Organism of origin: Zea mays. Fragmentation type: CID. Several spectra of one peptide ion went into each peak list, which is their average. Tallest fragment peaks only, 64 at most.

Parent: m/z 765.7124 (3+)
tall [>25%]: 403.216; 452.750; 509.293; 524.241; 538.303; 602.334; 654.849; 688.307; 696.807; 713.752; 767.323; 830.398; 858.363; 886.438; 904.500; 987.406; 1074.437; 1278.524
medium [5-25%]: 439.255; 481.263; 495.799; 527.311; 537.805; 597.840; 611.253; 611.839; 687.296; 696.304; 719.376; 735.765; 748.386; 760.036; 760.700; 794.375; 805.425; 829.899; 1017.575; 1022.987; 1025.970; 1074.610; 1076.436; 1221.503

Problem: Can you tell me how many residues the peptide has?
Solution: 20 residues long.

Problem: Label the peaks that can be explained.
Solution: y4 at 524.241 | y5 +Y at 687.296 | y7 +GN at 858.363 | y8 +E at 987.406 | y9 +S at 1074.437 | y10 +F at 1221.503 | y10++ at 611.253 | y11 +G at 1278.524 | y12++ +I at 696.304 | y18++ at 1022.987 | b7 at 805.425 | b7++ at 403.216 | b8 +V at 904.500 | b8++ at 452.750 | b9 +I at 1017.575 | b9++ at 509.293 | b10 +G at 1074.610 | b10++ at 537.805 | b12++ +FS at 654.849 | b13++ +E at 719.376 | b16++ +GNY at 886.438 | b11-H2O++ at 602.334 | p-NH3+++ at 760.036 | b10++ isotope at 538.303 | y12++ isotope at 696.807

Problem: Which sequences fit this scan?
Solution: HLKPPTMVIGFSEGNYYDAR [very strong, 99%]

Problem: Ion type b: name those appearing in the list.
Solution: b7, b8, b9, b10, b12, b13 and b16.

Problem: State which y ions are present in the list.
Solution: y4, y5, y7, y8, y9, y10, y11, y12 and y18.

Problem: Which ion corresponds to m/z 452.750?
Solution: m/z 452.750 = b8++; the first 8 residues (HLKPPTMV), charge 2+.